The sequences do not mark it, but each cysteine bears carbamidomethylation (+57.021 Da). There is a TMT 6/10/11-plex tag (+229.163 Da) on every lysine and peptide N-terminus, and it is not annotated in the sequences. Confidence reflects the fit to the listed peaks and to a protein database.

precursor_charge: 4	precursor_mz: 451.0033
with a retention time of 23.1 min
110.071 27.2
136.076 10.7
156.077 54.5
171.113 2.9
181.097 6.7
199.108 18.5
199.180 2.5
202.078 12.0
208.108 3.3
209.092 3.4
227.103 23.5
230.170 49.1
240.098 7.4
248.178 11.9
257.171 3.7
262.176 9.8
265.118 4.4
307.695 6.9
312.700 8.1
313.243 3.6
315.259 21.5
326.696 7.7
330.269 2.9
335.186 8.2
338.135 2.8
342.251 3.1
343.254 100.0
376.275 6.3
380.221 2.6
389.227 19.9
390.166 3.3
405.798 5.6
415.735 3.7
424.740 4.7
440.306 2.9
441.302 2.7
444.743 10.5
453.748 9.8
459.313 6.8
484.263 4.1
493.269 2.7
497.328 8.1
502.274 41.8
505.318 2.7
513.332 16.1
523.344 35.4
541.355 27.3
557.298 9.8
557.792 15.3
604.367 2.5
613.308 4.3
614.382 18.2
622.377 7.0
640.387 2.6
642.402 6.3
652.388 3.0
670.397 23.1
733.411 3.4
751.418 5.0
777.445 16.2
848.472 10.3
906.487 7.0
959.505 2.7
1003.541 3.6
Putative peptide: IPTEQPEYTKH (tentative, 60%); else LPTEQPEYTKH (speculative, 35%)
Mass alone cannot separate the I and L versions.
Measured neutral mass: 1799.984 Da
Ions assigned for the first candidate:
156.077 → y1 +H
513.332 → y2 +K
257.171 → y2 2+
614.382 → y3 +T
307.695 → y3 2+
777.445 → y4 +Y
389.227 → y4 2+
906.487 → y5 +E
453.748 → y5 2+
1003.541 → y6 +P
502.274 → y6 2+
335.186 → y6 3+
343.254 → b1 +I
440.306 → b2 +P
541.355 → b3 +T
670.397 → b4 +E
380.221 → y4-H2O 2+
444.743 → y5-H2O 2+
493.269 → y6-H2O 2+
557.298 → y7-H2O 2+
557.792 → y7-NH3 2+
523.344 → b3-H2O
652.388 → b4-H2O
315.259 → a1
642.402 → a4
171.113 → int. PT-CO
181.097 → int. PT-H2O
199.108 → int. PT
209.092 → int. PE-H2O
227.103 → int. PE
265.118 → int. YT
390.166 → int. PEY
441.302 → int. TK-H2O
459.313 → int. TK
604.367 → int. YTK-H2O
622.377 → int. YTK
751.418 → int. EYTK
848.472 → int. PEYTK
110.071 → H immonium
136.076 → Y immonium
230.170 → tag ion

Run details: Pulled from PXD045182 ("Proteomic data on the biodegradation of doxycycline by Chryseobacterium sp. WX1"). The sample analysed here came from Chryseobacterium sp. P567. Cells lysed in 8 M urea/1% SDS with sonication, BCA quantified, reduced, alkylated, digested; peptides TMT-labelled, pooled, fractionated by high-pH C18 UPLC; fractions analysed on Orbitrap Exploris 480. Conditions of this sample: strain: WX1; material: cells; time: 24 h; medium: doxycycline degradation medium. Proteolysis: trypsin. For these measurements the instrument was Orbitrap Exploris 480 and fragmentation was done by HCD.